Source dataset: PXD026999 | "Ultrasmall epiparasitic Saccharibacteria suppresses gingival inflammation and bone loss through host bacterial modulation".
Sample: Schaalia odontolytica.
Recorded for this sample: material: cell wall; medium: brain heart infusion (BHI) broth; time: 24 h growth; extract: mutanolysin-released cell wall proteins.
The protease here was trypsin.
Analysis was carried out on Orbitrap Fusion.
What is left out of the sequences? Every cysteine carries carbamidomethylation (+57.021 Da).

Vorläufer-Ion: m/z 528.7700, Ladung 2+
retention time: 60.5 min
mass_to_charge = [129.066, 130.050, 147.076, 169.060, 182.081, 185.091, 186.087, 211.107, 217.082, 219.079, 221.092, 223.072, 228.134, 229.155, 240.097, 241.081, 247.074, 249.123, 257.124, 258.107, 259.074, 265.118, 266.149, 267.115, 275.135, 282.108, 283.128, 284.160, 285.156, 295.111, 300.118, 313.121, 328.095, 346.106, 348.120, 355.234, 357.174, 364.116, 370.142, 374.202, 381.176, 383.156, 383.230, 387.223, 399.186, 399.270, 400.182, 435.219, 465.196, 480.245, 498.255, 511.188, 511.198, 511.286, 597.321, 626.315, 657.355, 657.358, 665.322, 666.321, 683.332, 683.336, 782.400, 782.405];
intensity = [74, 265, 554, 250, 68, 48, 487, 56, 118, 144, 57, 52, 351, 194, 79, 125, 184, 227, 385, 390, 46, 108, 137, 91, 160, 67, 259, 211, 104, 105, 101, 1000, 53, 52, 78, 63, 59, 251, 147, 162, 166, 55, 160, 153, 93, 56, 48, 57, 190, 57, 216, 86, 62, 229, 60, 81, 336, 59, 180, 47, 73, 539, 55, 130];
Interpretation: GQVDPSVVQQ - firm, 99%
Chemical formula: C44H73N13O17
Theoretical neutral mass: 1055.5247 Da
Mass error: +0.7 ppm
Bond coverage: 6 of 9
Measured neutral mass: 1055.525 Da
Cleavage: one end was not made by the enzyme
What each peak is:
129.066	y_1-H2O
130.050	y_1-NH3
147.076	y_1
169.060	b_2-NH3
186.087	b_2
257.124	y_2-H2O
258.107	y_2-NH3
266.149	PSV-H2O internal
275.135	y_2
282.108	DPS-H2O internal
284.160	PSV internal
285.156	b_3
300.118	DPS internal
357.174	y_3-NH3
374.202	y_3
383.156	b_4-NH3
383.230	PSVV internal
399.186	VDPS internal
400.182	b_4
511.286	PSVVQ internal
657.355	y_6
665.322	b_7-H2O
666.321	b_7-H2O iso1
683.336	b_7
782.405	b_8